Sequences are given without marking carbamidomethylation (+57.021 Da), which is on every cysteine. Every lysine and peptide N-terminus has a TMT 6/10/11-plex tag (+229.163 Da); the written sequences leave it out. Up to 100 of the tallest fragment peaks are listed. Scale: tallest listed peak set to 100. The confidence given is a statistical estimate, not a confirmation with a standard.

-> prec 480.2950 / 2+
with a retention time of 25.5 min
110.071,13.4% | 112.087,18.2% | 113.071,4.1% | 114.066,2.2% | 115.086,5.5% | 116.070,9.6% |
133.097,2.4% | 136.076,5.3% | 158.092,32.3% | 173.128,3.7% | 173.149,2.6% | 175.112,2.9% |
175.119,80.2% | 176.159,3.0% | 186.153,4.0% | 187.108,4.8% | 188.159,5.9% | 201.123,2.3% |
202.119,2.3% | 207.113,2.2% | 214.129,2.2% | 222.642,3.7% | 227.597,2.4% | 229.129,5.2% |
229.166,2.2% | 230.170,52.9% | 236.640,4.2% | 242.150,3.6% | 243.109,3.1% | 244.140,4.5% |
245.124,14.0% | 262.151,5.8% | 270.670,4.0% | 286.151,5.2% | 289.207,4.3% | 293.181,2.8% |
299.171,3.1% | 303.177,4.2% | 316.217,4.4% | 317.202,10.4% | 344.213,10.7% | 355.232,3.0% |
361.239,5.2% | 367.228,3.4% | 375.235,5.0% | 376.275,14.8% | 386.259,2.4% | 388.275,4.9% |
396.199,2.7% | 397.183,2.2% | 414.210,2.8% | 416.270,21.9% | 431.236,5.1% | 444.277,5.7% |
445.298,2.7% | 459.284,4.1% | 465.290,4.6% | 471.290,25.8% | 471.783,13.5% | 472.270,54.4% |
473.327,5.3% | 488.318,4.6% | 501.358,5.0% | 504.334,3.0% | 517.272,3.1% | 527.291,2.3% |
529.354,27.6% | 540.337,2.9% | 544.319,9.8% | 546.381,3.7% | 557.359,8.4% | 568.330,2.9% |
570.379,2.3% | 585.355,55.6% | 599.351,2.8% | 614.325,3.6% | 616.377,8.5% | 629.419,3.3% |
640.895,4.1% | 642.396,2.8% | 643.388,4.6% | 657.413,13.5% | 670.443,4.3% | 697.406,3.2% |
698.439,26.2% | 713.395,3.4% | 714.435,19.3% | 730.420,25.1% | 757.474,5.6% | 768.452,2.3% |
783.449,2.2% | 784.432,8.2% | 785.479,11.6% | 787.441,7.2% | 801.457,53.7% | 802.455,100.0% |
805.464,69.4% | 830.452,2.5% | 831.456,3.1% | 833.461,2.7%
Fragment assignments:
175.119	y1 +R
303.177	y3 +GA
431.236	y4 +Q
544.319	y5 +L
643.388	y6 +V
317.202	b1 +S
416.270	b2 +V
529.354	b3 +L
657.413	b4 +Q
714.435	b5 +G
158.092	y1-NH3
229.129	y2-NH3
286.151	y3-NH3
414.210	y4-NH3
527.291	y5-NH3
697.406	b5-NH3
768.452	b6-NH3
289.207	a1
388.275	a2
501.358	a3
629.419	a4
471.290	precursor-H2O²⁺
471.783	precursor-NH3²⁺
299.171	internal LQG
112.087	imm. R-NH3
230.170	intact tag
Best hit: SVLQGAR - confident
PTMs: only the fixed ones
Calculated mass: 958.5763 Da
Intensity explained: 35%
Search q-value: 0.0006
Protein: Hydroxyproline dehydrogenase (Prodh2, Q8VCZ9)
Location: 431-437
Order taken from the database: none

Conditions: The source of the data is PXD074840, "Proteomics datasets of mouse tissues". Sample organism: Mus musculus. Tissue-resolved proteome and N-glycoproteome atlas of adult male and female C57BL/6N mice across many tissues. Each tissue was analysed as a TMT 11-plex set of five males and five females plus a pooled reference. Sample details: strain: C57BL/6N; sex: male and female mixed in TMT set. Digested with trypsin. Measured on Orbitrap Exploris 240 (HCD).